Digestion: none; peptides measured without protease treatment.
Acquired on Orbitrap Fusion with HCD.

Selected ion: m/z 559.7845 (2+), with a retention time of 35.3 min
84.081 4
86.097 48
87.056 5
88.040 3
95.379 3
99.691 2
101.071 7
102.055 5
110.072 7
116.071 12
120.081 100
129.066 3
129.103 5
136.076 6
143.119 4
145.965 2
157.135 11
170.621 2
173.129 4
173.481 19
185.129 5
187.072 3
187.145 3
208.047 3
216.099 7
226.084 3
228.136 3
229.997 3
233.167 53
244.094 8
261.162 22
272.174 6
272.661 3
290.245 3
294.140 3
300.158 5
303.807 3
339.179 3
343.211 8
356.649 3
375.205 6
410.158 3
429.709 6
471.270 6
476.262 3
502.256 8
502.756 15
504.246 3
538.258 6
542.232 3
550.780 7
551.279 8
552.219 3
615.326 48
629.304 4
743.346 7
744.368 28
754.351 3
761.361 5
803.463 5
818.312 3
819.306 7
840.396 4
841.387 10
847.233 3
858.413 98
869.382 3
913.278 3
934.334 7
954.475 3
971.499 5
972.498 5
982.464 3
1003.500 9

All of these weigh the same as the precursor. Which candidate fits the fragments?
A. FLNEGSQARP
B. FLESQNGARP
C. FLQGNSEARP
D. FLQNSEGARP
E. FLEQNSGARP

FLNEGSQARP, choice A. b and y ion matches: 14 for A, 9 for B, 9 for C, 9 for D and 9 for E.

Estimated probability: 0.99
Matched peaks: 116.071 y1; 272.174 y2; 343.211 y3; 471.270 y4; 615.326 y6; 744.368 y7; 858.413 y8; 429.709 y8²⁺; 971.499 y9; 261.162 b2; 375.205 b3; 504.246 b4; 1003.500 b9; 502.256 b9²⁺; 840.396 y8-H2O; 841.387 y8-NH3; 954.475 y9-NH3; 233.167 a2; 550.780 parent-H2O²⁺; 551.279 parent-NH3²⁺; 187.072 int(EG); 216.099 int(SQ); 226.084 int(NE-H2O); 228.136 int(LN); 244.094 int(NE); 86.097 L/I immonium; 87.056 N immonium; 101.071 Q immonium; 102.055 E immonium; 120.081 F immonium; 972.498 y9 isotope